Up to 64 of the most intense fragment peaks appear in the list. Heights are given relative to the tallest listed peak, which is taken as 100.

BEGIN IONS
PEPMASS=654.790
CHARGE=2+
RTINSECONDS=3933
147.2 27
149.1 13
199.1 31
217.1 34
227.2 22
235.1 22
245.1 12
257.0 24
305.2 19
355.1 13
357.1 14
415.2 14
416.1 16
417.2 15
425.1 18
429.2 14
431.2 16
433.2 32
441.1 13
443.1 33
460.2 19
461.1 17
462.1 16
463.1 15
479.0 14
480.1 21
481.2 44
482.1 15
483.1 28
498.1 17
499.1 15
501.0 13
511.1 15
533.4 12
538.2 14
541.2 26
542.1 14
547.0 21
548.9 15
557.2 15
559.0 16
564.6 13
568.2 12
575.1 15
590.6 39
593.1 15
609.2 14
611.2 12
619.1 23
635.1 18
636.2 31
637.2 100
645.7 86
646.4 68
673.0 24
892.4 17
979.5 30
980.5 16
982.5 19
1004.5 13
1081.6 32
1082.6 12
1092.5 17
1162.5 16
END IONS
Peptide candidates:
1. ESLSSYWESAK, carrying a sodium ion in place of a proton (+21.982 Da) at an undetermined site	90%
Observed mass: 1307.565 Da
What each peak is: {"147.2": "y1", "199.1": "b2-H2O", "217.1": "b2", "305.2": "y3", "547.0": "y9++", "590.6": "y10++", "645.7": "p-H2O++", "892.4": "y7", "979.5": "y8", "980.5": "y8 iso1", "1004.5": "b8", "1092.5": "y9", "1162.5": "b10"}

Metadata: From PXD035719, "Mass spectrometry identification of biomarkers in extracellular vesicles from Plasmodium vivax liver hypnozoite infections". Sample details: material: plasma extracellular vesicles. The proteins had been digested by trypsin. These are HCD spectra acquired on Orbitrap Fusion Lumos. Fragments were measured at unit resolution, so match them within 0.5 m/z.